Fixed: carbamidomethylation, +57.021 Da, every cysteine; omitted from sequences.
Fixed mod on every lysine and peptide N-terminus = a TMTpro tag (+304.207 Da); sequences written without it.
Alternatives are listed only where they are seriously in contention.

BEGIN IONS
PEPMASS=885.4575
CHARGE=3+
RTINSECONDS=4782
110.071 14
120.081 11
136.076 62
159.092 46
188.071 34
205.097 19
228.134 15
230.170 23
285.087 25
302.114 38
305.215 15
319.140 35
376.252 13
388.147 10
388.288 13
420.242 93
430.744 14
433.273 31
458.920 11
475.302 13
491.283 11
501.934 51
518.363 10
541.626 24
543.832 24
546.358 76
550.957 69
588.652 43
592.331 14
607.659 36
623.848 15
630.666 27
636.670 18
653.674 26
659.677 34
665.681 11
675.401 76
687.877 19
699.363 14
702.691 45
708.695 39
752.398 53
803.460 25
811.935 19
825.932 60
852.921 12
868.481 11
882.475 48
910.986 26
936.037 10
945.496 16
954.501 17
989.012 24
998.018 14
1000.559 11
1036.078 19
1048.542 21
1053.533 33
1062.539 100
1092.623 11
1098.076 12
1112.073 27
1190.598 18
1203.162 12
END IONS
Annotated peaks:
- 110.071: imm. H
- 120.081: imm. F
- 159.092: imm. W
- 205.097: y1
- 228.134: int IN
- 302.114: y2-NH3
- 305.215: cleaved tag
- 319.140: y2
- 420.242: b1
- 475.302: b3++
- 543.832: b4++
- 623.848: b5++
- 687.877: b6++
- 752.398: b7++
- 825.932: b8++
- 882.475: b9++
- 910.986: b10++
- 945.496: b11-H2O++
- 954.501: b11++
- 989.012: b12-H2O++
- 998.018: b12++
- 1053.533: b13-H2O++
- 1062.539: b13++
- 1112.073: b14++
Potential peptides:
1) DPKHCQEFLGSSEVINW (confidence 0.99)
PTMs: only the fixed ones
Calculated mass: 2653.3456 Da
Mass error: +1.9 ppm
Organism: Mus musculus
Specificity: one end was not made by the enzyme
Order taken from the database: P2-K3

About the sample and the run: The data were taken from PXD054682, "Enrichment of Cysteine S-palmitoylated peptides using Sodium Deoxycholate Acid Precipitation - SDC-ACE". The study's record names Acyrthosiphon pisum and Mus musculus. Conditions of this sample: material: tissue membrane protein fraction (pooled TMT mix of six tissues); tmt channels: kidney, heart, brain, liver, brown adipose tissue, white adipose tissue (2 replicates each), tissue mixture; extract: SDC-ACE enriched de-palmitoylated peptides; method: TMTpro labelling, high pH RP fractionation, Orbitrap Exploris 480, HCD; fraction: high pH fraction 05. Digestion was done with trypsin. Peptide fragmentation: HCD.